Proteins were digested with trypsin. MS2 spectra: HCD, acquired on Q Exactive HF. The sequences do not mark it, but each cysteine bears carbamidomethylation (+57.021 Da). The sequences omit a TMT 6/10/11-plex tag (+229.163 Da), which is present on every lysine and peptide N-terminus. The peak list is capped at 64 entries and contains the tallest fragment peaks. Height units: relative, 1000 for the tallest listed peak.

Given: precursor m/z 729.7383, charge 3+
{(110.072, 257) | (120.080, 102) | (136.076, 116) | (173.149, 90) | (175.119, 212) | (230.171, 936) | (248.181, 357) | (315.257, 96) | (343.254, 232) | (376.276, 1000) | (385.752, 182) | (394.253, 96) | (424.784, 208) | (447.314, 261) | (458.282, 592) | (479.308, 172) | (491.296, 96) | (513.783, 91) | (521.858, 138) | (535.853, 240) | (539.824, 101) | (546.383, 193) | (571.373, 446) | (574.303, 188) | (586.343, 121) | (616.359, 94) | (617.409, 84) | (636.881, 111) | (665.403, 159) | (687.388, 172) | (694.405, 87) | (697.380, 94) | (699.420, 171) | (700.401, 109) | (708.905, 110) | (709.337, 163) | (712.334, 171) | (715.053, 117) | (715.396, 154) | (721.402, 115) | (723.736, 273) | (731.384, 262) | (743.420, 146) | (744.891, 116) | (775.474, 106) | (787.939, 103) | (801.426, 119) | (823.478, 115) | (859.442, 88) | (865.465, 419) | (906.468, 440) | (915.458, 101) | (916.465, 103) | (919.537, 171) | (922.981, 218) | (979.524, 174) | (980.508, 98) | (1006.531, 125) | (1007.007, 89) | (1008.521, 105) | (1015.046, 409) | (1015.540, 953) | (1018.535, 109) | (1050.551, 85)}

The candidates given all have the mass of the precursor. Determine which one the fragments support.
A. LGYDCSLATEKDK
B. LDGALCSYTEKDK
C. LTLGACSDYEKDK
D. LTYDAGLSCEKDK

Best fit: B

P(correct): 99%
Peaks accounted for: 136.076 = imm. Y, 230.171 = cleaved tag, 315.257 = a1+, 343.254 = b1+, 376.276 = y1+, 424.784 = y3++, 458.282 = b2+, 491.296 = y2+, 539.824 = y5++, 586.343 = b4+, 699.420 = b5+, 723.736 = precursor-H2O+++, 744.891 = y8++, 801.426 = y9++, 859.442 = b6+, 865.465 = y11++, 906.468 = b12++, 922.981 = y12++